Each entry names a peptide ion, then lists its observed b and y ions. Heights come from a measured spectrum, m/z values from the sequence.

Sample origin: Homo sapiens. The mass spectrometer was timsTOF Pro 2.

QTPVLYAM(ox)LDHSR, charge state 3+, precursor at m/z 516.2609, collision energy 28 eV
230.114 40 b2
387.682 68 y6^2
399.210 73 y3
504.732 66 y8^2
514.237 83 y4
539.319 56 b5
561.274 57 y9^2
610.808 63 y10^2
627.321 100 y5
659.335 66 y11^2
773.419 47 b7
774.356 63 y6
845.393 20 y7
1008.457 17 y8
1121.541 67 y9

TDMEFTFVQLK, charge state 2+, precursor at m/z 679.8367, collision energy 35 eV
217.082 39 b2
348.122 22 b3
477.165 45 b4
487.324 69 y4
624.233 34 b5
634.392 45 y5
735.440 100 y6
882.508 54 y7
1011.551 30 y8
1142.591 39 y9
1257.618 19 y10

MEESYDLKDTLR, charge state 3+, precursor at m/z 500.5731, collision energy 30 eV
288.203 21 y2
316.690 30 y5^2
373.232 46 y6^2
389.251 67 y3
430.745 52 y7^2
477.165 61 b4
504.278 56 y4
512.277 32 y8^2
555.793 80 y9^2
620.314 52 y10^2
632.373 100 y5
684.836 40 y11^2
745.457 97 y6
755.255 35 b6
860.484 65 y7
1023.547 38 y8
1110.579 11 y9

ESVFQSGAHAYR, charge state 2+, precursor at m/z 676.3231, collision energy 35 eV
316.150 70 b3
338.182 30 y2
409.219 37 y3
463.219 17 b4
546.278 40 y4
591.277 15 b5
617.315 37 y5
674.337 67 y6
678.309 29 b6
735.331 29 b7
761.369 100 y7
889.427 27 y8
943.427 39 b9
1036.496 53 y9
1135.564 25 y10

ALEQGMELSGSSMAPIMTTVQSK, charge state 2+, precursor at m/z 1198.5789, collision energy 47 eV
442.230 60 b4
499.251 48 b5
562.320 50 y5
630.292 35 b6
663.367 100 y6
759.334 33 b7
794.408 55 y7
872.418 43 b8
907.492 52 y8
959.450 45 b9
1004.544 65 y9
1075.582 10 y10
1206.622 64 y11
1293.654 67 y12
1392.613 41 b14
1437.708 65 y14
1524.740 27 y15
1602.750 47 b16

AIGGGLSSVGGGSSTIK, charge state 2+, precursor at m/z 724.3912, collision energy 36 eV
242.150 1 b3
260.197 3 y2
299.171 3 b4
356.193 23 b5
361.245 6 y3
448.277 10 y4
469.277 19 b6
535.309 4 y5
556.309 11 b7
592.330 9 y6
643.341 4 b8
649.352 25 y7
706.373 100 y8
742.409 10 b9
799.431 4 b10
805.441 29 y9
856.452 3 b11
892.473 39 y10
913.474 2 b12
979.505 74 y11
1000.506 1 b13
1087.538 2 b14
1092.589 14 y12
1149.611 10 y13
1188.585 2 b15
1206.632 8 y14
1263.654 22 y15
1301.670 2 b16
1376.738 2 y16

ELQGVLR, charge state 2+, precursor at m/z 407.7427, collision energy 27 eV
288.203 38 y2
387.271 53 y3
444.293 100 y4
572.352 67 y5
685.436 54 y6